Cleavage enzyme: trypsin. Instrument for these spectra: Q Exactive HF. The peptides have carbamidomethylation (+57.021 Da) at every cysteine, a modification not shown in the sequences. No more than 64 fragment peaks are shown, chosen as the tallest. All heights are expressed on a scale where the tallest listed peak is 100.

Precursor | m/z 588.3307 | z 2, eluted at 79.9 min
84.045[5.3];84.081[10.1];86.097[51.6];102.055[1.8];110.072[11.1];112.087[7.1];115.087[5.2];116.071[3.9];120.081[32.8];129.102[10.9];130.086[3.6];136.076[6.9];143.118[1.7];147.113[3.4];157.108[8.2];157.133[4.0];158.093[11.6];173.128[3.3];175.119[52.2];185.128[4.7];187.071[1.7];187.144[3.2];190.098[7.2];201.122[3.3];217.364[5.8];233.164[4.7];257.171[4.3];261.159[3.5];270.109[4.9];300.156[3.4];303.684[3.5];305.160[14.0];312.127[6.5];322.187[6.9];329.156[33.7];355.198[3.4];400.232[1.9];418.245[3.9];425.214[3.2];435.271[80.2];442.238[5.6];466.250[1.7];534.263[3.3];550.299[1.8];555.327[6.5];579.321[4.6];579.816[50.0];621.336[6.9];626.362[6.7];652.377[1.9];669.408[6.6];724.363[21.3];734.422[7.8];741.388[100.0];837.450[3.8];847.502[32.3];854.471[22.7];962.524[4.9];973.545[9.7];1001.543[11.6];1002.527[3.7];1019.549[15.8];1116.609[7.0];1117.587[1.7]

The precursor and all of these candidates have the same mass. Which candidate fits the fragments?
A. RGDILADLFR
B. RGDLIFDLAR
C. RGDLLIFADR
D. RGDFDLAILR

A.

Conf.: 0.99
Fragment ions: 86.097 Imm-L/I, 112.087 Imm-R-NH3, 120.081 Imm-F, 157.108 y1-H2O, 157.133 internal-LA-CO, 158.093 y1-NH3, 175.119 y1, 185.128 internal-LA, 187.071 internal-AD, 233.164 internal-LF-CO, 261.159 internal-LF, 300.156 internal-LAD, 305.160 y2-NH3, 312.127 b3-NH3, 322.187 y2, 329.156 b3, 418.245 y3-NH3, 425.214 b4-NH3, 435.271 y3, 442.238 b4, 550.299 y4, 555.327 b5, 579.321 precursor-H2O^2+, 579.816 precursor-NH3^2+, 621.336 y5, 626.362 b6, 724.363 b7-NH3, 734.422 y6, 741.388 b7, 837.450 b8-NH3, 847.502 y7, 854.471 b8, 962.524 y8, 973.545 a9, 1001.543 b9, 1002.527 y9-NH3, 1019.549 y9